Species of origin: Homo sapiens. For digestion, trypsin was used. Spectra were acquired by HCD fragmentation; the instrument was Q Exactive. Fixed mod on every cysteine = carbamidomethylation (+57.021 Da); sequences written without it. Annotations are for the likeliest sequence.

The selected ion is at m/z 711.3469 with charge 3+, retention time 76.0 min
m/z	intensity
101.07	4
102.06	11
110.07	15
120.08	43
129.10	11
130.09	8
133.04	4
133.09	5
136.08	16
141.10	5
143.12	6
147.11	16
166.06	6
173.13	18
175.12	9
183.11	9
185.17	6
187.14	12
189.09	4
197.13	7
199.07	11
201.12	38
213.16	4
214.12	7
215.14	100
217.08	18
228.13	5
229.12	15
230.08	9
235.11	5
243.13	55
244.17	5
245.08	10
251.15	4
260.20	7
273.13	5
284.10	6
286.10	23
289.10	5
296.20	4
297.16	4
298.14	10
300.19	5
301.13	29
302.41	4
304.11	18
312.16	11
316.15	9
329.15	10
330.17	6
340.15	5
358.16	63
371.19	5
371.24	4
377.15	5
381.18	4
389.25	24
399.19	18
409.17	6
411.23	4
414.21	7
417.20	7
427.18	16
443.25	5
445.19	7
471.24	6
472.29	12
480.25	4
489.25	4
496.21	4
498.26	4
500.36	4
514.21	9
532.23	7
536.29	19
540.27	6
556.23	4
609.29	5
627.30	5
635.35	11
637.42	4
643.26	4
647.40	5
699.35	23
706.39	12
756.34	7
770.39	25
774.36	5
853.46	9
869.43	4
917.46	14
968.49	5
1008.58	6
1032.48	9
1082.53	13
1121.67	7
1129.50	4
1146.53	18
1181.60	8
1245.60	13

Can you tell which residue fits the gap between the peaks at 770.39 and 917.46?
gap=147.07; residue=phenylalanine (F); residue mass=147.07

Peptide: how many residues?
A total of 17 residues.

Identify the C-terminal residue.
Lysine, written K.

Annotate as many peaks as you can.
147.11: y1+, 389.25: y2+, 536.29: y3+, 699.35: y4+, 770.39: y5+, 917.46: y6+, 1032.48: y7+, 1146.53: y8+, 1245.60: y9+, 243.13: b2+, 358.16: b3+, 471.24: b4+, 774.36: b7+, 129.10: y1-H2O+, 130.09: y1-NH3+, 371.24: y2-H2O+, 472.29: y3-CH4SO+, 635.35: y4-CH4SO+, 706.39: y5-CH4SO+, 853.46: y6-CH4SO+, 1082.53: y8-CH4SO+, 1129.50: y8-NH3+, 1181.60: y9-CH4SO+, 340.15: b3-H2O+, 540.27: b5-H2O+, 756.34: b7-H2O+, 869.43: b8-H2O+, 968.49: b9-H2O+, 215.14: a2+, 330.17: a3+, 443.25: a4+, 173.13: internal LS-CO, 183.11: internal LS-H2O, 185.17: internal IV-CO, 189.09: internal SE-CO, 199.07: internal SE-H2O, 201.12: internal LS, 213.16: internal IV, 214.12: internal VN, 217.08: internal SE, 229.12: internal DL, 230.08: internal ND, 235.11: internal AY, 245.08: internal ED, 286.10: internal SES-H2O, 298.14: internal DLS-H2O, 300.19: internal SIV, 304.11: internal SES, 316.15: internal DLS, 329.15: internal VND, 377.15: internal NDF, 417.20: internal LSES, 445.19: internal EDLS, 102.06: imm. E, 120.08: imm. F, 136.08: imm. Y

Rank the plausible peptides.
- LEDLSESIVNDFAYM[Oxidation]K[GG]K 99%